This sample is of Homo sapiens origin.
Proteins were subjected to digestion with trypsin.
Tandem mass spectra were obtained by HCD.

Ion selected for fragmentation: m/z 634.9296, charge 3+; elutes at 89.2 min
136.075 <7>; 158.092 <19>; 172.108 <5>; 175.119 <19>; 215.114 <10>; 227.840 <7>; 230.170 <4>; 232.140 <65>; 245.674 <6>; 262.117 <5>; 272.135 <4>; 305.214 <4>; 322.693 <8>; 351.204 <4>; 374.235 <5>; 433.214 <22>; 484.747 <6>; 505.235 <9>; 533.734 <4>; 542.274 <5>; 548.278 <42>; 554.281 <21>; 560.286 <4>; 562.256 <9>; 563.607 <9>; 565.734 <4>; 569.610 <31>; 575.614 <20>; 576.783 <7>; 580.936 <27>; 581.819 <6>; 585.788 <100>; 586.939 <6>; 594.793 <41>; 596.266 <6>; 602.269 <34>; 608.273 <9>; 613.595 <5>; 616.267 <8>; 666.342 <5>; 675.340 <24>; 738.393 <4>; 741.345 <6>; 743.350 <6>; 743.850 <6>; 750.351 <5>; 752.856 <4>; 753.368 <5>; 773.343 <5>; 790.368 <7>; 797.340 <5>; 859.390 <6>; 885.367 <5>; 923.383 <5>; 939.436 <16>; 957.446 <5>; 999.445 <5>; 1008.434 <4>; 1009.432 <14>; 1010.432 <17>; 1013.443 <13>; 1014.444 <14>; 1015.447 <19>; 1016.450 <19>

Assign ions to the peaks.
- y1, 175.119
- y2, 232.140
- y5, 433.214
- y6, 562.256
- y7, 675.340
- y8, 790.368
- y1-NH3, 158.092
- y2-NH3, 215.114
- y3-NH3, 272.135
- y8-NH3, 773.343
- y9-H3PO4, 859.390
- b4-H3PO4^2+, 322.693
- b5-H3PO4^2+, 351.204
- b8-H3PO4^2+, 565.734
- parent-H3PO4^3+, 602.269
- parent-CH4SO^3+, 613.595
- tag ion, 305.214

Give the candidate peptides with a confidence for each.
  [+304.2071]-GRGS[+79.9663]GM[+15.9949]S[+79.9663]DLEGSGGR 0.99

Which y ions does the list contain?
y1, y2, y5, y6, y7 and y8.

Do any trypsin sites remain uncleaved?
The sequence shows 1: after R2.